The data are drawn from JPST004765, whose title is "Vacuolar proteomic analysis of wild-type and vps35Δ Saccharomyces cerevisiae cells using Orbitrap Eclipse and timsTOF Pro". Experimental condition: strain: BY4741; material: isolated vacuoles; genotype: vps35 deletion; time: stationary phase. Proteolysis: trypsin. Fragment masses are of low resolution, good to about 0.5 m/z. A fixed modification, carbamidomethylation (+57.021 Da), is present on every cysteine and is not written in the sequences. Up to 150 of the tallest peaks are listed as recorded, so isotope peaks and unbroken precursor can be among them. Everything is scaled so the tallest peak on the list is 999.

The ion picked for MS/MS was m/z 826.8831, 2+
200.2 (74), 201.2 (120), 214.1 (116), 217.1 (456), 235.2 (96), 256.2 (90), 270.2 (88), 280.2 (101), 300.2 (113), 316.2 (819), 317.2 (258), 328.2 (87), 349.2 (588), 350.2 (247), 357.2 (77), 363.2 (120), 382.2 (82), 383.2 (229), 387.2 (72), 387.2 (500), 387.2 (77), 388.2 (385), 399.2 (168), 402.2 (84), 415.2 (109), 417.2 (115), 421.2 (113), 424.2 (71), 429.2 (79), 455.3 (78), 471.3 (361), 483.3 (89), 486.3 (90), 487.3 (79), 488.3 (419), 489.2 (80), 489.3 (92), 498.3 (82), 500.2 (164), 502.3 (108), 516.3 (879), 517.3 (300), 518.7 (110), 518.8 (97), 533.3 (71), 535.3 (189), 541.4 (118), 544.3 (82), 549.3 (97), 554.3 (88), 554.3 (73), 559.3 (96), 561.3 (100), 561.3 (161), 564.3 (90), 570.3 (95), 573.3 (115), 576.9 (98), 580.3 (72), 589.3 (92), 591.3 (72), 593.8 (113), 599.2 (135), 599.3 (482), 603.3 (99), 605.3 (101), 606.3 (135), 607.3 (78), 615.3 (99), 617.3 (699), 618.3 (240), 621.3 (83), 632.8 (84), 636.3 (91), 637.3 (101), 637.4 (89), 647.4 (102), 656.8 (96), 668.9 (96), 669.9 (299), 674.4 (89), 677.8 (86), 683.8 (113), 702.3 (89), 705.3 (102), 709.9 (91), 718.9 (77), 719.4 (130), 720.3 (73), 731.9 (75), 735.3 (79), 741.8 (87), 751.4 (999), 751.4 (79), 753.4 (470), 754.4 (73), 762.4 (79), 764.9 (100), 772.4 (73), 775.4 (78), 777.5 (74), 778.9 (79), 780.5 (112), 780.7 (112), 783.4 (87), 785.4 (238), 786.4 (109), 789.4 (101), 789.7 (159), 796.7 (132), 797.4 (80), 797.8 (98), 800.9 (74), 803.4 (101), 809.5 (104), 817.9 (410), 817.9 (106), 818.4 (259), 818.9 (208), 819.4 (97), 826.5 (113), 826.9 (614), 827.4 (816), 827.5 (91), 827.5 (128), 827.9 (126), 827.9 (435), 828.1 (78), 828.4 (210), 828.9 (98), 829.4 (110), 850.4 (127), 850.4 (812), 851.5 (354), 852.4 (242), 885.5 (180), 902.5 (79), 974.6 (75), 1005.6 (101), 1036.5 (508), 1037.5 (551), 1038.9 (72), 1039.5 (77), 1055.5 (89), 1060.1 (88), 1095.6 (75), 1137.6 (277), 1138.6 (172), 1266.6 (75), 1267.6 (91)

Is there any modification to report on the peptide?
Nope.

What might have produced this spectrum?
SEVAETWVDTWMAK (secure)

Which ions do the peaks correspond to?
y2-H2O (200.2) | y2-NH3 (201.2) | b2 (217.1) | b3 (316.2) | y3 (349.2) | b4 (387.2) | a5 (488.3) | b5-H2O (498.3) | b5 (516.3) | y8++ (518.8) | y4 (535.3) | a6 (589.3) | b6-H2O (599.3) | b6 (617.3) | y5 (636.3) | y12++ (718.9) | y6 (751.4) | a7 (775.4) | b7-H2O (785.4) | b7-H2O isotope (786.4) | b7 (803.4) | p-H2O++ (817.9) | y7 (850.4) | y7 isotope (851.5) | b8 (902.5) | y8 (1036.5) | y9 (1137.6) | y9 isotope (1138.6) | y10 (1266.6)